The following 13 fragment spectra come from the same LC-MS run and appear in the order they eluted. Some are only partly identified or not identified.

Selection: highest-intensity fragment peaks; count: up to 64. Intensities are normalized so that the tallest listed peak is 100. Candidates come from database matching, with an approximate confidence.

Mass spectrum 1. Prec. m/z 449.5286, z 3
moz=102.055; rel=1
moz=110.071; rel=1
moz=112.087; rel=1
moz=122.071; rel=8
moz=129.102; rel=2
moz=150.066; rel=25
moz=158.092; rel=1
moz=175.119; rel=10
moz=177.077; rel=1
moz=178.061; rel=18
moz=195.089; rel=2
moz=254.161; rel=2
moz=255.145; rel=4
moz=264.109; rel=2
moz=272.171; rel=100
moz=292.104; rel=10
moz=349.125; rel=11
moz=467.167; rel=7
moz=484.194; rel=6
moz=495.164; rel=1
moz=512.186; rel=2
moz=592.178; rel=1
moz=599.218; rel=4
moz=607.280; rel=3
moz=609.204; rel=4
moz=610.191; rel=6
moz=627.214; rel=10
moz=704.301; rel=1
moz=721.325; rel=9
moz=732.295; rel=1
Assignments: y1 (175.12) | b2 (195.09) | y1-NH3 (158.09) | b2-H2O (177.08) | imm(E) (102.06) | imm(H) (110.07) | imm(R-NH3) (112.09)
Call: GHREEGEDFS(fo)R (35%)
Precursor neutral mass: 1345.564 Da

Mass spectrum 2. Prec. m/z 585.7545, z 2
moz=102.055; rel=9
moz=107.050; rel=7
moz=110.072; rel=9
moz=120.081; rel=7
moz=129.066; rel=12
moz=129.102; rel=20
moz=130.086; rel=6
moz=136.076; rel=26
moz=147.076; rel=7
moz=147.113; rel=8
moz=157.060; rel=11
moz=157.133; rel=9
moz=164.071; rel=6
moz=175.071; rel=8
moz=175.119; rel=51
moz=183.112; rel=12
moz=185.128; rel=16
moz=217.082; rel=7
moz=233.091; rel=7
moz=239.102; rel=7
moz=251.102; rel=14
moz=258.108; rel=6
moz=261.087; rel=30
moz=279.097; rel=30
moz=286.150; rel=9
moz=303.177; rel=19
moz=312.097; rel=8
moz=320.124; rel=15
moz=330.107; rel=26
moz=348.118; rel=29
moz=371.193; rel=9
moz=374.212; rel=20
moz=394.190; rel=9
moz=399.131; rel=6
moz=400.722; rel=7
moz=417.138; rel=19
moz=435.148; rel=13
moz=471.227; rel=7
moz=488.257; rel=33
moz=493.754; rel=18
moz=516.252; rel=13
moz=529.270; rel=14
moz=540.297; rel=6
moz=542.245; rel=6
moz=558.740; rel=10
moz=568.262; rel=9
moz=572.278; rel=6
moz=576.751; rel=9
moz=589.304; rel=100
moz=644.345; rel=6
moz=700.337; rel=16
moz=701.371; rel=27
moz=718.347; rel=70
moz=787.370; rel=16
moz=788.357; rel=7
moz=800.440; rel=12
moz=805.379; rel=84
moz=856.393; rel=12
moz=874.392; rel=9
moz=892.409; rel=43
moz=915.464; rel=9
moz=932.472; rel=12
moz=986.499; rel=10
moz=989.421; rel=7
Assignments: y1 (175.12) | y2 (303.18) | y3 (374.21) | y4 (488.26) | y5 (589.30) | y6 (718.35) | y7 (805.38) | y8 (892.41) | b2 (279.10) | y2-NH3 (286.15) | y4-NH3 (471.23) | y5-NH3 (572.28) | y6-H2O (700.34) | y7-H2O (787.37) | y7-NH3 (788.36) | y7-H2O++ (394.19) | y8-H2O (874.39) | b2-H2O (261.09) | b3-H2O (348.12) | b4-H2O (435.15) | a1 (164.07) | a2 (251.10) | precursor-H2O++ (576.75) | int. SS-CO (147.08) | int. SS-H2O (157.06) | int. SS (175.07) | int. SE (217.08) | imm(E) (102.06) | imm(Y) (136.08)
Call: (fo)-YSSSETNAQR (50%) / YS(fo)SSETNAQR (35%)
The peaks do not settle the modification site.
Precursor neutral mass: 1169.494 Da

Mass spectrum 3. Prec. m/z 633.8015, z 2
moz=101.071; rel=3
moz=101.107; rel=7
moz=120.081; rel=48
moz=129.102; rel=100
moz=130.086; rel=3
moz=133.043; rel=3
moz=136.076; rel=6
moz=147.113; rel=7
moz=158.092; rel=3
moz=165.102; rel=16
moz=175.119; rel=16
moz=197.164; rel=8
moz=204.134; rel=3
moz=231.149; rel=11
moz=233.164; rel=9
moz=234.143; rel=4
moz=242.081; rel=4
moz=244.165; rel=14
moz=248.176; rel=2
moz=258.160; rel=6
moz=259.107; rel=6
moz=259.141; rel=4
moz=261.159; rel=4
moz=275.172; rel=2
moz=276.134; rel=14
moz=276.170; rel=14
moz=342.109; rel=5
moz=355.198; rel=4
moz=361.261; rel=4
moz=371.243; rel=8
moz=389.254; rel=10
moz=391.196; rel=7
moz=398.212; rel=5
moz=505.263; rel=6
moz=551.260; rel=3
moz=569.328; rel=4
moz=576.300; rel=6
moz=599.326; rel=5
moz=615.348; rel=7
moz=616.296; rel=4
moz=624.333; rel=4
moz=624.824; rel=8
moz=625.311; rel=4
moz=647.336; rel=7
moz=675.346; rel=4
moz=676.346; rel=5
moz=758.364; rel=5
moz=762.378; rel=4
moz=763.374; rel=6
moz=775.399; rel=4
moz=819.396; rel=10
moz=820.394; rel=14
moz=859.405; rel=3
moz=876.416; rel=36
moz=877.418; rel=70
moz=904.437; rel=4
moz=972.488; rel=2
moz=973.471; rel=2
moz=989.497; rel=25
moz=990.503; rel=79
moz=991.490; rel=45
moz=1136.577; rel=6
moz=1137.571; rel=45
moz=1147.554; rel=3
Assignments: y1 (147.11) | y2 (234.14) | y5 (505.26) | y6 (576.30) | y7 (647.34) | y8 (775.40) | y9 (904.44) | b2 (276.13) | y1-H2O (129.10) | y1-NH3 (130.09) | y8-NH3 (758.36) | y10-H2O (973.47) | y11-H2O++ (551.26) | b2-NH3 (259.11) | imm(Q) (101.07) | imm(K) (101.11) | imm(F) (120.08)
Call: FQSEQAAGS(fo)VSK (70%)
Precursor neutral mass: 1265.588 Da

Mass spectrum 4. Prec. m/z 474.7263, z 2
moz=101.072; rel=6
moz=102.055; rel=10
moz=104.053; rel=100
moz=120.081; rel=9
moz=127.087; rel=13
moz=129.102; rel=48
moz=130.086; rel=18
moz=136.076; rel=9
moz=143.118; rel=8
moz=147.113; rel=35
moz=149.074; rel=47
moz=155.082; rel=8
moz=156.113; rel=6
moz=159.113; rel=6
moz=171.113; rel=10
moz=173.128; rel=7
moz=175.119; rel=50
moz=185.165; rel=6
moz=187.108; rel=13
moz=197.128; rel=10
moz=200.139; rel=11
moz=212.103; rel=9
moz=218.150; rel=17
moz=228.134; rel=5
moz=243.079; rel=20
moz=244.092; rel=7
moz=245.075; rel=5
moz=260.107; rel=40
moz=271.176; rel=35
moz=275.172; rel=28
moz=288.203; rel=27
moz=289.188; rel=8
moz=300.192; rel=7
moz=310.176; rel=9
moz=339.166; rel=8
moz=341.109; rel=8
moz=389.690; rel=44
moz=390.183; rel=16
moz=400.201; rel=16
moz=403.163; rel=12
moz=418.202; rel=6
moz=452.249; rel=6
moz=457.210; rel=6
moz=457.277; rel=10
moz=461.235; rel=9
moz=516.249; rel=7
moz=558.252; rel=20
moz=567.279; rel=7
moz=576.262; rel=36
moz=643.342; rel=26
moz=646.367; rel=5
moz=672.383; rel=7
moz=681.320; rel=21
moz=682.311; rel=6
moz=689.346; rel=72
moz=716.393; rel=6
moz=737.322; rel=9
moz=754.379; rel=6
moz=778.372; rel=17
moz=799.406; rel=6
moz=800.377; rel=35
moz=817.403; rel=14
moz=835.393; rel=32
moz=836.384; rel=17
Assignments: y1 (147.11) | y2 (218.15) | y3 (275.17) | y5 (461.24) | y6 (576.26) | y7 (689.35) | y8 (817.40) | b2 (260.11) | y1-H2O (129.10) | y1-NH3 (130.09) | y2-H2O (200.14) | y6-H2O (558.25) | y8-NH3 (800.38) | y8-H2O++ (400.20) | b2-NH3 (243.08) | int. GEG (244.09) | imm(Q) (101.07) | imm(E) (102.06) | imm(M) (104.05)
Call: MQLS(fo)GEGAK (90%)
Intensity explained: 48% | Precursor neutral mass: 947.438 Da

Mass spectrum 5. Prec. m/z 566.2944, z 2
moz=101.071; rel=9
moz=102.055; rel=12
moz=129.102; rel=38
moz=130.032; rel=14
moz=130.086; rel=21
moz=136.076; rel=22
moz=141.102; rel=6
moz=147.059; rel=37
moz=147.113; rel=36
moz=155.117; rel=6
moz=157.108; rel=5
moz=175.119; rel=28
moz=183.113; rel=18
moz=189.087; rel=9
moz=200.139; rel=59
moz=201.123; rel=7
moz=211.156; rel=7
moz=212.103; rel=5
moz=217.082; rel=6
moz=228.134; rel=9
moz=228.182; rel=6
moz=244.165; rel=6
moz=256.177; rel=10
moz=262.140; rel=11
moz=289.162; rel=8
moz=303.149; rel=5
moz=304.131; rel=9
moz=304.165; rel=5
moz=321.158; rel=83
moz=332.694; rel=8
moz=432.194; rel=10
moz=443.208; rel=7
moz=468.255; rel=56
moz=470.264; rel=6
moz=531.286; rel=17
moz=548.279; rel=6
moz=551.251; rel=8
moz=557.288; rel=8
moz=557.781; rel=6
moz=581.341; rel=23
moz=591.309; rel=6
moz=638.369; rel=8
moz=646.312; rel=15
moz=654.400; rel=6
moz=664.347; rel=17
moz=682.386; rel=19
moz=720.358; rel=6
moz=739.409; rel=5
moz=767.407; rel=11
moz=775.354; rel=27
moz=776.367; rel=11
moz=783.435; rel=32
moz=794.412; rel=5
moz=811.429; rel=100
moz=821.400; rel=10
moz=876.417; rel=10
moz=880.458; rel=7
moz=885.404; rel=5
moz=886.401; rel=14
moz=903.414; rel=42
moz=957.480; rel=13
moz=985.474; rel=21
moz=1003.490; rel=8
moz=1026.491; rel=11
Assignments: y1 (147.11) | y2 (321.16) | y4 (551.25) | y7 (876.42) | b2 (256.18) | b4 (468.26) | b5 (581.34) | b6 (682.39) | b7 (811.43) | b8 (985.47) | y1-H2O (129.10) | y1-NH3 (130.09) | y2-H2O (303.15) | y2-NH3 (304.13) | y3-H2O (432.19) | b6-H2O++ (332.69) | a2 (228.18) | a7 (783.44) | a8 (957.48) | precursor-H2O++ (557.29) | precursor-NH3++ (557.78) | imm(E) (102.06)
Call: RVPDITEC(pam)K (90%)
Intensity explained: 50% | Precursor neutral mass: 1130.574 Da

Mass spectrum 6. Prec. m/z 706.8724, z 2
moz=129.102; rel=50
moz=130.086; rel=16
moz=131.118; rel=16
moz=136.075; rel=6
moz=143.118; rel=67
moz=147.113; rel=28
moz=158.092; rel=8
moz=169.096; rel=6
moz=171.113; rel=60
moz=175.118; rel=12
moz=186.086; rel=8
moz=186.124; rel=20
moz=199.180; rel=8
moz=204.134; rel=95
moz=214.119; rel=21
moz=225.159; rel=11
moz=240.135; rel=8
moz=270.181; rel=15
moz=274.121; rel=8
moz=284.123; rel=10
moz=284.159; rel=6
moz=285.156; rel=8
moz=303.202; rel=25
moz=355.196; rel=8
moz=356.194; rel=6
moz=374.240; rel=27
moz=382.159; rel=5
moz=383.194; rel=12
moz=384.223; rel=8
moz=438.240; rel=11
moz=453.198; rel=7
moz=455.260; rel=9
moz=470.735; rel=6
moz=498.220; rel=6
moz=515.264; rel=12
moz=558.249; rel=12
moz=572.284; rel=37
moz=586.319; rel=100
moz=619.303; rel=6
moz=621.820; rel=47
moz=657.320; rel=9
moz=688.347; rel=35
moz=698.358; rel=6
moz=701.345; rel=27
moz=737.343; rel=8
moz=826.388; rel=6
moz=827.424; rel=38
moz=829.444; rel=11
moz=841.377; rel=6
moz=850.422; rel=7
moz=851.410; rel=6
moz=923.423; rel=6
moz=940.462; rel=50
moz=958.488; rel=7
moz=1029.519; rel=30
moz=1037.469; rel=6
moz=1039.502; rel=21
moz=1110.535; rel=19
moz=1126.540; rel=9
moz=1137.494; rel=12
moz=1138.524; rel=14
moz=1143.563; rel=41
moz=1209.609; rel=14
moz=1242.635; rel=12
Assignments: y1 (147.11) | y2 (204.13) | y3 (303.20) | y4 (374.24) | y6 (586.32) | y7 (701.35) | y8 (829.44) | y9 (958.49) | y10 (1029.52) | y10++ (515.26) | y11 (1143.56) | y11++ (572.28) | y12 (1242.64) | y12++ (621.82) | b2 (171.11) | b3 (270.18) | b4 (384.22) | b5 (455.26) | b8 (827.42) | b10 (1039.50) | b11 (1110.54) | b12 (1209.61) | y1-H2O (129.10) | y1-NH3 (130.09) | y2-H2O (186.12) | y9-H2O++ (470.74) | y11-NH3 (1126.54) | a2 (143.12) | precursor-NH3++ (698.36) | int. NA-CO (158.09) | int. NA (186.09) | int. VN (214.12) | int. PDA (284.12) | int. VNA (285.16) | int. PDAV (383.19)
Call: GIVNAT(fo)KDPDAVGK (90%)
Intensity explained: 75% | Precursor neutral mass: 1411.730 Da

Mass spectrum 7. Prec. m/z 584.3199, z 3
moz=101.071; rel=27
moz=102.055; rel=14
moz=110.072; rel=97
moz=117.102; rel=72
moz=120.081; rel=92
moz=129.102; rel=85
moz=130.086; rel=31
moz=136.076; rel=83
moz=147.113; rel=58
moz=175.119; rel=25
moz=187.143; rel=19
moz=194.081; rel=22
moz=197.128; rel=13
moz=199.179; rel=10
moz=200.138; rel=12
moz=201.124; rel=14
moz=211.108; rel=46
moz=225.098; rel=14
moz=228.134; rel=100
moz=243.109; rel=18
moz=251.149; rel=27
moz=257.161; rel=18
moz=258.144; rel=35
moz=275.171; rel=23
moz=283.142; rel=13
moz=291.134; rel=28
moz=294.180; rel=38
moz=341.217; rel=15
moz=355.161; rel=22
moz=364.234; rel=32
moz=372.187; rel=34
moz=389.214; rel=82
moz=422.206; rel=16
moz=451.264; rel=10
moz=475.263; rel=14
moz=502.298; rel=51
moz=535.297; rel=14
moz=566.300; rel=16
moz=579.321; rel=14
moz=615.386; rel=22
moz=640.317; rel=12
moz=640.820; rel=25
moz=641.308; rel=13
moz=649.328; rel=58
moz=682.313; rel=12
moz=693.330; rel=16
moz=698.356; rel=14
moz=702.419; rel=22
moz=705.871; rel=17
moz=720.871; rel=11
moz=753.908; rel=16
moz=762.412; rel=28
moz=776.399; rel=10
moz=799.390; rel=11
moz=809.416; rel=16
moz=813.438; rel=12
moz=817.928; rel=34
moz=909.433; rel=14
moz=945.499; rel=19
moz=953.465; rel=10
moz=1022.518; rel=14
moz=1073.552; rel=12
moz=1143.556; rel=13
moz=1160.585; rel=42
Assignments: y1 (147.11) | y2 (275.17) | y3 (389.21) | y4 (502.30) | y5 (615.39) | y6 (702.42) | y8 (945.50) | y9 (1073.55) | y10 (1160.59) | y11++ (649.33) | y12++ (705.87) | y13++ (762.41) | b2 (228.13) | b3 (341.22) | y1-H2O (129.10) | y1-NH3 (130.09) | y2-H2O (257.16) | y2-NH3 (258.14) | y3-NH3 (372.19) | y7-H2O (813.44) | y10-NH3 (1143.56) | y11-H2O++ (640.32) | y11-NH3++ (640.82) | y14-NH3++ (817.93) | b2-NH3 (211.11) | a2 (200.14) | int. SL (201.12) | int. HS (225.10) | int. QN (243.11) | int. LH (251.15) | int. LLH (364.23) | int. LLHS (451.26) | imm(Q) (101.07) | imm(H) (110.07)
Call: VQLLHSQNT(fo)SLINQK (80%) / VQLLHSQNTS(fo)LINQK (5%)
The peaks do not settle the modification site.
Precursor neutral mass: 1749.938 Da

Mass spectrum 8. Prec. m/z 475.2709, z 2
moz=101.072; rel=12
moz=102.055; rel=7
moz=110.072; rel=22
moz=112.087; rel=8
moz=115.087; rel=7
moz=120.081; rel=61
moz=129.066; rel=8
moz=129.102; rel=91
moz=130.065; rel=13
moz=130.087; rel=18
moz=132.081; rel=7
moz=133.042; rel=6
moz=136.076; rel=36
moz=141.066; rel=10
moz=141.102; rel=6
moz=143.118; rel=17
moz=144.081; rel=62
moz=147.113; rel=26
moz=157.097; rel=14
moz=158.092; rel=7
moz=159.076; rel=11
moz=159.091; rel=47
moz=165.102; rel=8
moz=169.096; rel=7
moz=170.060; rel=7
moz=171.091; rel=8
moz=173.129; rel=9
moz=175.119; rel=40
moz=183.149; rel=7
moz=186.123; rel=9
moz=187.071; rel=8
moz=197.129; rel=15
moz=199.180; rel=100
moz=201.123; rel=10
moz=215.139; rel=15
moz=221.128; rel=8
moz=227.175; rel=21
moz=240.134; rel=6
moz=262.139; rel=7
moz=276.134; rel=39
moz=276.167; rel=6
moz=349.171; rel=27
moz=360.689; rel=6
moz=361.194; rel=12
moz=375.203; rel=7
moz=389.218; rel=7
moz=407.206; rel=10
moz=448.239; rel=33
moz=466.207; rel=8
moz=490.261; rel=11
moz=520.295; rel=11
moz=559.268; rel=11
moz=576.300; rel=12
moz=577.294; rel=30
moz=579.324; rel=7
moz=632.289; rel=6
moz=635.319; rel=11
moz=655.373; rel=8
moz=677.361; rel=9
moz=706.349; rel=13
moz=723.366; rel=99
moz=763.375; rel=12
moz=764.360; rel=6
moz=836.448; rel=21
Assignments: y1 (147.11) | y2 (262.14) | y3 (349.17) | y4 (448.24) | y5 (576.30) | y6 (723.37) | y7 (836.45) | b2 (227.18) | y1-H2O (129.10) | y1-NH3 (130.09) | y5-NH3 (559.27) | a2 (199.18) | int. FQV (375.20) | int. IFQ (389.22) | imm(Q) (101.07) | imm(F) (120.08)
Call: IIFQVSS(fo)K (85%) / IIFQVS(fo)SK (5%)
The peaks do not settle the modification site.
Intensity explained: 46% | Precursor neutral mass: 948.527 Da

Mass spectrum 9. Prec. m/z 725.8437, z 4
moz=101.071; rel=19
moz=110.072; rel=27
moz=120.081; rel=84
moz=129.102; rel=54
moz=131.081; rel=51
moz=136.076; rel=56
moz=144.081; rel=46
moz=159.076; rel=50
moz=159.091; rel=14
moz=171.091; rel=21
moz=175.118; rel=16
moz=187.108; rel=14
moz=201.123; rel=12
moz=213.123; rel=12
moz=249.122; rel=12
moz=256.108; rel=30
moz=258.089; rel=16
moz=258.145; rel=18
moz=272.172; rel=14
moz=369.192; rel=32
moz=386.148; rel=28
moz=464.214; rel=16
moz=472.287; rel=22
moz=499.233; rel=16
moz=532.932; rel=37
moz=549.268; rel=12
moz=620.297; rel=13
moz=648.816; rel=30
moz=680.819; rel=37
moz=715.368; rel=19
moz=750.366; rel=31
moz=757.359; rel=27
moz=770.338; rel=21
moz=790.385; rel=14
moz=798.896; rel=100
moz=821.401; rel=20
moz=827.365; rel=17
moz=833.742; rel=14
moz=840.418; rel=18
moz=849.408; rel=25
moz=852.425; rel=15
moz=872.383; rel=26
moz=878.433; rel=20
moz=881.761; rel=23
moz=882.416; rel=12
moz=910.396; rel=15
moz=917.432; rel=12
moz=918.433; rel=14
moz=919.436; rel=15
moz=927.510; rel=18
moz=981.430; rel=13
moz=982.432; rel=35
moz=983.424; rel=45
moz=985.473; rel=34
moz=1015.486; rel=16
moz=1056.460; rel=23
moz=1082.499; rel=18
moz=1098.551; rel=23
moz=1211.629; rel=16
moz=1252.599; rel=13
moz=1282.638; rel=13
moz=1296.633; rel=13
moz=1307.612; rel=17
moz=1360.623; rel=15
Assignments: y5 (549.27) | y6 (620.30) | y7 (757.36) | y8 (872.38) | y9 (985.47) | y10 (1098.55) | y11 (1211.63) | y13++ (750.37) | y14++ (798.90) | y14+++ (532.93) | y15++ (849.41) | b6 (770.34) | b7 (827.37) | b9 (1056.46) | y1-H2O (129.10) | y14-NH3++ (790.39) | y15-H2O++ (840.42) | b8-H2O (910.40) | int. PC(cam)Q (386.15) | int. PC(cam)QL (499.23) | imm(Q) (101.07) | imm(H) (110.07) | imm(F) (120.08) | imm(Y) (136.08)
Call: KYES(fo)AYGTQFTPC(cam)QLLLDHANNSSK (75%)
Precursor neutral mass: 2899.346 Da

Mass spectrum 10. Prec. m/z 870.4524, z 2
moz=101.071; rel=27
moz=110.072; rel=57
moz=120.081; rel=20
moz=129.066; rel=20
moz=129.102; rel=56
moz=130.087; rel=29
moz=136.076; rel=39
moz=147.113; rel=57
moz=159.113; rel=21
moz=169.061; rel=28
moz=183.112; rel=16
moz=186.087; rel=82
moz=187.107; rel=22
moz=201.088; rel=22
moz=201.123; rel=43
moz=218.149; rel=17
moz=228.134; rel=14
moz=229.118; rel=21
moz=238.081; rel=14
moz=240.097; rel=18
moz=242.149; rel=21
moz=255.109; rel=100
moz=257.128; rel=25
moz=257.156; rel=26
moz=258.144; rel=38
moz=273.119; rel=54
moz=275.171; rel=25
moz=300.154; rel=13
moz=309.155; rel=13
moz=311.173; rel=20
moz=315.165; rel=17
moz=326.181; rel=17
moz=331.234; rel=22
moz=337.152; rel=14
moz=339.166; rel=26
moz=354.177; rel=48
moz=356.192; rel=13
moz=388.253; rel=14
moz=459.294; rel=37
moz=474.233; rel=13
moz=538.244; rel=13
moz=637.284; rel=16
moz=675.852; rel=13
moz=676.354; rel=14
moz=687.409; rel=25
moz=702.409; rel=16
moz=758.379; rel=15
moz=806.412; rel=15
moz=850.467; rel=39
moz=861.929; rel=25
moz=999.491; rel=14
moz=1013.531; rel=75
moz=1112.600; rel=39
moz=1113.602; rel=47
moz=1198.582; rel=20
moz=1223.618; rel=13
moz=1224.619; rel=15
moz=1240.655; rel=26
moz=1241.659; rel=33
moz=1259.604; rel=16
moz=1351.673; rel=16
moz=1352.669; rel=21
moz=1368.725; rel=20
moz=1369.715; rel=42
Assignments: y1 (147.11) | y2 (218.15) | y3 (331.23) | y5 (459.29) | y7 (687.41) | y8 (850.47) | y9 (1013.53) | y10 (1112.60) | y11 (1240.66) | y12 (1368.73) | b2 (186.09) | b3 (273.12) | y1-H2O (129.10) | y1-NH3 (130.09) | y2-NH3 (201.12) | y11-NH3 (1223.62) | y12-H2O++ (675.85) | y12-NH3++ (676.35) | b2-NH3 (169.06) | b3-H2O (255.11) | b4-H2O (354.18) | int. GA (129.07) | int. SV-CO (159.11) | int. SV (187.11) | int. VQ (228.13) | int. S(fo)I (229.12) | int. IGA (242.15) | int. QSV (315.17) | int. VQQ (356.19) | imm(Q) (101.07) | imm(Y) (136.08) | y10 isotope (1113.60) | y11-NH3 isotope (1224.62) | y11 isotope (1241.66)
Call: GQSVQQVYYS(fo)IGALAK (90%)
Intensity explained: 65% | Precursor neutral mass: 1738.890 Da

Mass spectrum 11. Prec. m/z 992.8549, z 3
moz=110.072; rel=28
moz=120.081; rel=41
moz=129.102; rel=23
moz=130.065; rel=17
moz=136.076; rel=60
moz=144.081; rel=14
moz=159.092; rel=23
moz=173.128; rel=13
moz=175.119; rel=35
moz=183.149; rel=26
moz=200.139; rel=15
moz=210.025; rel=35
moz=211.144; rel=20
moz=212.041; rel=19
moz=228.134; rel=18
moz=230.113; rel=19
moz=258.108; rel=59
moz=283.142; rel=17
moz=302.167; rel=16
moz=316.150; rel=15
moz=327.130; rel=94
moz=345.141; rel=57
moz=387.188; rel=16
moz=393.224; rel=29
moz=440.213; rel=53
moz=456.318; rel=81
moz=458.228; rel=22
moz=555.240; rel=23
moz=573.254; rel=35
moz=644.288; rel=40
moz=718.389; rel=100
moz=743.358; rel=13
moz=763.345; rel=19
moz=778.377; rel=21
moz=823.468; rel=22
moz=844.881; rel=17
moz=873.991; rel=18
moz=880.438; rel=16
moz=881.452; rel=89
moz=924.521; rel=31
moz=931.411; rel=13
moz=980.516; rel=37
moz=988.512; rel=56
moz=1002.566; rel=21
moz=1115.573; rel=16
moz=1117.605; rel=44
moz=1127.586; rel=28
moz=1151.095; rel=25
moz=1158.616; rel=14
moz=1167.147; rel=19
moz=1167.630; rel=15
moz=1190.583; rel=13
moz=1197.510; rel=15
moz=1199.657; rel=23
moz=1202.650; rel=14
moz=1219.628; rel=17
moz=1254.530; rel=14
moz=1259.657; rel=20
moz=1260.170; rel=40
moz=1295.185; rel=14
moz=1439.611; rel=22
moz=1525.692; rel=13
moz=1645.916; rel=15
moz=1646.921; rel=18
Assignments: y4 (456.32) | y11 (1199.66) | y13++ (718.39) | y15 (1645.92) | y15++ (823.47) | y16++ (873.99) | y19++ (1002.57) | y21++ (1117.61) | y22++ (1167.15) | y23++ (1202.65) | y24++ (1260.17) | b3 (258.11) | b4 (345.14) | b5 (458.23) | b6 (573.25) | b7 (644.29) | b8 (743.36) | y1-H2O (129.10) | y22-NH3++ (1158.62) | b4-H2O (327.13) | b5-H2O (440.21) | b6-H2O (555.24) | b18-H2O++ (880.44) | a3 (230.11) | int. PL-CO (183.15) | int. PL (211.14) | int. SID (316.15) | int. ASID (387.19) | imm(H) (110.07) | imm(F) (120.08) | y15 isotope (1646.92)
Call: (fo)-TGASIDAVTESGLTPLHVASFMGHLPIVK (35%)
Precursor neutral mass: 2975.543 Da

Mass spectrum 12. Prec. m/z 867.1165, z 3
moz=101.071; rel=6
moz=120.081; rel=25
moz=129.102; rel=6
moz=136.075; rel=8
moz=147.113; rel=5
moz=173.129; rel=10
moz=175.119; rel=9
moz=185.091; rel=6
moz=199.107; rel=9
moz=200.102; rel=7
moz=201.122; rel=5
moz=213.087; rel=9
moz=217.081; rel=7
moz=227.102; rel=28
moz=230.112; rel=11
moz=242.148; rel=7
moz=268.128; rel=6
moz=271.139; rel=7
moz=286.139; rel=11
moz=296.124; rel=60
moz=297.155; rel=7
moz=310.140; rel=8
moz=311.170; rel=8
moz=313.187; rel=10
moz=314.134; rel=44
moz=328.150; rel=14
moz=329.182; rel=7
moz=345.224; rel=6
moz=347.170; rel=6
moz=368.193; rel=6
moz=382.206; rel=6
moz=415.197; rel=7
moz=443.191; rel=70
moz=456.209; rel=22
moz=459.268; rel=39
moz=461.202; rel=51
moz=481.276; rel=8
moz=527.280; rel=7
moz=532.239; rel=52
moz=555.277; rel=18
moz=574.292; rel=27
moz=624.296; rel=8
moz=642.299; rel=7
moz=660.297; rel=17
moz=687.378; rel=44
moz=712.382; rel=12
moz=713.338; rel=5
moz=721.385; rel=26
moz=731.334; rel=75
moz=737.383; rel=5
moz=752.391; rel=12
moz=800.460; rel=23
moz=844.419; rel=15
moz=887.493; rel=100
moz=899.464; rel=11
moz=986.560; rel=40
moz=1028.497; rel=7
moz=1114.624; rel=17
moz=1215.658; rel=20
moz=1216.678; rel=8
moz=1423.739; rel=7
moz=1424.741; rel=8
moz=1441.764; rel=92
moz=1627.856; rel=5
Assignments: no assignments
Call: no confident match
Precursor neutral mass: 2598.328 Da

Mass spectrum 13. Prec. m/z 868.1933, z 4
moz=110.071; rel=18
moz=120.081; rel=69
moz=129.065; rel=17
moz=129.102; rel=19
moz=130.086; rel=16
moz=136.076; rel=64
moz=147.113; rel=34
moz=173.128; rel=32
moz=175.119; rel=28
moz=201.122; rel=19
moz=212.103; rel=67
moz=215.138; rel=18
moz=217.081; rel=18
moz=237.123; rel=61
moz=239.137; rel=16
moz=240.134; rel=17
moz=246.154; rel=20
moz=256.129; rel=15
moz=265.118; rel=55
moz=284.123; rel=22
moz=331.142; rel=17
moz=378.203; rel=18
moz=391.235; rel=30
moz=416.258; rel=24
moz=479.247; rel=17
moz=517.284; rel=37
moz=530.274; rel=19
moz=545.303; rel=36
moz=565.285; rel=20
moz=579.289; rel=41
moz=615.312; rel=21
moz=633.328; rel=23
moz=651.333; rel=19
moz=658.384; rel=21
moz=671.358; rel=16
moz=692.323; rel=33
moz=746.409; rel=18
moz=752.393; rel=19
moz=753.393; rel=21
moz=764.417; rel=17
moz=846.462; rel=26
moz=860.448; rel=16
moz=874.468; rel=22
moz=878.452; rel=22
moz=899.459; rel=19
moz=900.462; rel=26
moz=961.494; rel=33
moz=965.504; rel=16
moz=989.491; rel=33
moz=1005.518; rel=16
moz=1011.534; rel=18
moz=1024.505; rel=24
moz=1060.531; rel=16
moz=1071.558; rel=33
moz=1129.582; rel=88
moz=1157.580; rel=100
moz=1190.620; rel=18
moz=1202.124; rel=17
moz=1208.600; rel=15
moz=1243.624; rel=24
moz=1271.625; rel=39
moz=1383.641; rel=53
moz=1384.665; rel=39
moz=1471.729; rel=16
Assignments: y1 (175.12) | y2 (246.15) | y4 (416.26) | y5 (545.30) | y6 (658.38) | y8 (874.47) | y9 (989.49) | y10 (1060.53) | y11 (1157.58) | y11++ (579.29) | y12 (1271.63) | y14 (1471.73) | b2 (265.12) | b3 (378.20) | b4 (479.25) | b6 (651.33) | b7 (764.42) | b9 (878.45) | b12 (1208.60) | b6-H2O (633.33) | b7-H2O (746.41) | b9-H2O (860.45) | a2 (237.12) | int. SL-CO (173.13) | int. SL (201.12) | int. NP (212.10) | int. IT (215.14) | int. S(fo)T (217.08) | int. PAD (284.12) | int. GIC(cam) (331.14) | imm(Y) (136.08)
Call: TYITTALGGIC(cam)GIIGSAYSVSLNPADS(fo)TLEAVAR (50%) / TYITTALGGIC(cam)GIIGSAYSVSLNPADST(fo)LEAVAR (30%)
The peaks do not settle the modification site.
Precursor neutral mass: 3468.744 Da

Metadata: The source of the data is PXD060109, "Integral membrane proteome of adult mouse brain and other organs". Derived from Mus musculus. The sample: genotype: wild type; material: heart; extract: integral membrane fraction (carbonate-extracted); time: adult. The proteins underwent trypsin digestion.